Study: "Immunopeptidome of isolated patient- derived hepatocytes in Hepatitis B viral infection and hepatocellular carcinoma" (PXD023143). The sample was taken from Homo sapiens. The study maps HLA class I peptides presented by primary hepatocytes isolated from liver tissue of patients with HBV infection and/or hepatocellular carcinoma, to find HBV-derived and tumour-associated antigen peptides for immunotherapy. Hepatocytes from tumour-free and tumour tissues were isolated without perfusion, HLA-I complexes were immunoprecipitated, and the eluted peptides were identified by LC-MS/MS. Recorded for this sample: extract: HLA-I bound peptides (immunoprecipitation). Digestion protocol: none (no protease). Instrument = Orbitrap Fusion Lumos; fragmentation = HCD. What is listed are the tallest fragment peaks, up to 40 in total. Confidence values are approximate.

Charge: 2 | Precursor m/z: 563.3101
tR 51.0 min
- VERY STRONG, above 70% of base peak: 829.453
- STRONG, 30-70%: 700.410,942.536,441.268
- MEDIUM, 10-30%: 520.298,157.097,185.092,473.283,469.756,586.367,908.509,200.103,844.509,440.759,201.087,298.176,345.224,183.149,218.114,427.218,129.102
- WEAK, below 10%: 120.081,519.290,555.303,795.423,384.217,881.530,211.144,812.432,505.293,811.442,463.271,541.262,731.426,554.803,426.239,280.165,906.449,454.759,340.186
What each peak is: {"218.11": "y2 +QA", "795.42": "b6", "908.51": "b7 +I", "454.76": "b7 2+", "200.10": "y2-H2O", "201.09": "y2-NH3", "731.43": "b6-CH4SO", "844.51": "b7-CH4SO", "554.80": "precursor-NH3 2+", "120.08": "Imm-F"}
Proposed peptide: KPKM[+15.9949]FFIQA
How sure: 0.75
Other candidates: none of these [0.25]
Precursor neutral mass: 1124.606 Da
Probably mixed in: SPIENIQRVA (2+), giving b2 185.09, b3 298.18, y3 345.22, b4 427.22, y4 473.28, b5 541.26, y5 586.37, y6 700.41, y7 829.45, y8 942.54